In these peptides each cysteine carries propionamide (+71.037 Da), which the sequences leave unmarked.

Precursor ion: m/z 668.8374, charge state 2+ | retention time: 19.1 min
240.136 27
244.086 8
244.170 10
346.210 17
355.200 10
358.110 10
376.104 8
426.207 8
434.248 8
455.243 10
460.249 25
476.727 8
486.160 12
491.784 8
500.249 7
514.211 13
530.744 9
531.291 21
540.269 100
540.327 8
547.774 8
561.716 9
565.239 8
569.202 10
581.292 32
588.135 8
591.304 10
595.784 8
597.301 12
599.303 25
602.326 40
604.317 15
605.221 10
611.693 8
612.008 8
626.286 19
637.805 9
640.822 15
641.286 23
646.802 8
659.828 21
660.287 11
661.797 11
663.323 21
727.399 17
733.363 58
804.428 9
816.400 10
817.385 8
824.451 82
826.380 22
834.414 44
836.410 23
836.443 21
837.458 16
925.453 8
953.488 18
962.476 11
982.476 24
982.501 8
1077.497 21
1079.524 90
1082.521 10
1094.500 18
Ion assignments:
| m/z | ion |
|---|---|
| 240.14 | b2-H2O+ |
| 355.20 | b3+ |
| 540.27 | y9++ |
| 604.32 | y10++ |
| 659.83 | prec-H2O++ |
| 663.32 | y5+ |
| 826.38 | y6+ |
| 925.45 | y7+ |
| 982.48 | y8+ |
| 1079.52 | y9+ |
Candidates:
1. EKPGVYTNVCR	99%
Precursor mass error: -0.2 ppm
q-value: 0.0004
Observed mass: 1335.660 Da
Order not shown by the fragments: T7-R11
Further peaks fit a co-eluting peptide: EMDQTMAANAQK, charge 2, m/z 669.29; its peaks: y3+ 346.21, y4+ 460.25, y5+ 531.29, y6+ 602.33, b5+ 605.22, y7+ 733.36, y8+ 834.41, y9+ 962.48, y10+ 1077.50

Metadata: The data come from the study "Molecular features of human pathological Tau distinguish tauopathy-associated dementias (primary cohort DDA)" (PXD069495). Sample species: Homo sapiens. Experimental condition: material: cerebral cortex; clinical group: chronic traumatic encephalopathy; extract: sarkosyl-insoluble fraction. The protease here was trypsin. Instrument: timsTOF Pro.